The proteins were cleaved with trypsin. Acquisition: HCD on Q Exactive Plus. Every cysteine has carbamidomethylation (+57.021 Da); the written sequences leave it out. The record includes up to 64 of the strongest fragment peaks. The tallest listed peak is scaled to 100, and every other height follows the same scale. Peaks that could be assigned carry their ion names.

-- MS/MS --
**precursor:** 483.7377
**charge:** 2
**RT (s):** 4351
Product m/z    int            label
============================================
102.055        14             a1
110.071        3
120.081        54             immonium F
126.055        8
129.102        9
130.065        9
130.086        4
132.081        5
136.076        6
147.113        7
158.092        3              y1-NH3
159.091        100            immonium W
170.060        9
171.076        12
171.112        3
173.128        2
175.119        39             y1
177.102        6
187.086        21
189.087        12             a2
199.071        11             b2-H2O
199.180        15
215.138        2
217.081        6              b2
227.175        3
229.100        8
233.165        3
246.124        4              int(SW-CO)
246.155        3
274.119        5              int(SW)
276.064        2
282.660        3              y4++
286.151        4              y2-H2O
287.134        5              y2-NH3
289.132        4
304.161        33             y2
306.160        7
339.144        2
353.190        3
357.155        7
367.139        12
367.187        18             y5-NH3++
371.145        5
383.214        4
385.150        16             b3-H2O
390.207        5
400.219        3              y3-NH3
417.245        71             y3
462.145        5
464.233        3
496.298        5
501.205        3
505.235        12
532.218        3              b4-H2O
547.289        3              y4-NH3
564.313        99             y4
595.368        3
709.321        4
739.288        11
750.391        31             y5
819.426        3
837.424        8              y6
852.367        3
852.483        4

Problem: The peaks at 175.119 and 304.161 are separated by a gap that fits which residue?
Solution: A residue mass of 129.043, that of glutamate (E), matches the observed gap of 129.042.

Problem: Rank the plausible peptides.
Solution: ESWFLER, 99%

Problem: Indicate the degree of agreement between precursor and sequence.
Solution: The error is +0.2 ppm relative to the theoretical m/z of 483.7376.

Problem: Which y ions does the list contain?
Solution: y1, y2, y3, y4, y5 and y6.